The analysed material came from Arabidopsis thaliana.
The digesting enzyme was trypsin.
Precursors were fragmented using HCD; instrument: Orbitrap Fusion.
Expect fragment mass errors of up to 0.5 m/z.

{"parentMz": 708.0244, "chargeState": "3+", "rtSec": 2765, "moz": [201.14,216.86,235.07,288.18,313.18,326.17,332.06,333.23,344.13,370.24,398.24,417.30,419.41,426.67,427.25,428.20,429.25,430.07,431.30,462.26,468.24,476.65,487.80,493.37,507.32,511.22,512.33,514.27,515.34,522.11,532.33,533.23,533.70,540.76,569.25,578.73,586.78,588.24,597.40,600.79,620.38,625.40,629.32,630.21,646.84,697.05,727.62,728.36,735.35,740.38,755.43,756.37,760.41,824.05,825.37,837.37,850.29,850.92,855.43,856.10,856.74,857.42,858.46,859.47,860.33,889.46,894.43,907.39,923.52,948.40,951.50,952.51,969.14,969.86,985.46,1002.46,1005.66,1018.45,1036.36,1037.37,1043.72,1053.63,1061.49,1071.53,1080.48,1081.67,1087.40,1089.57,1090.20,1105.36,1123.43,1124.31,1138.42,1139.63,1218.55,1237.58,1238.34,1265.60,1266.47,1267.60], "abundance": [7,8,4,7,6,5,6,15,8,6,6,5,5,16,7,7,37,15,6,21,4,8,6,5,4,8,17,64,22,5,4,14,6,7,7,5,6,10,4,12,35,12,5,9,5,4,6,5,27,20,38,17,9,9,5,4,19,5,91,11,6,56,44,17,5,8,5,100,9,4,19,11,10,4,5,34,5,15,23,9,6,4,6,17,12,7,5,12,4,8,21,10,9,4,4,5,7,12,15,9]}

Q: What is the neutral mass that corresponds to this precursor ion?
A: It is 2121.051 Da, since (m/z − 1.00728) × 3 gives that value.

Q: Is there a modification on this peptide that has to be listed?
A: No.

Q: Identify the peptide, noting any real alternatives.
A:
#1 SVSERPVPVEGQPMDPELR - 99%

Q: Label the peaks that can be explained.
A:
514.27,y4
857.42,y7
755.43,b7
429.25,y7++
515.34,y4 13C
951.50,b9
756.37,b7 13C
426.67,b8++
1018.45,y18++
1265.60,b12
1080.48,b10
952.51,b9 13C
760.41,y6
476.65,b9++
540.76,b10++
288.18,y2
1081.67,b10 13C
569.25,b11++
985.46,y8
417.30,y3
629.32,y5

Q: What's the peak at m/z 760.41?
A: Assignment for m/z 760.41: y6, i.e. the last 6 residues (MDPELR), charge 1+.

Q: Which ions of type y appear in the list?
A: y2, y3, y4, y5, y6, y7, y8 and y18.

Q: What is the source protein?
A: Importin beta-like SAD2 (SAD2, F4IRR2), residues 235 to 253; number of other genes with the same peptide: 1.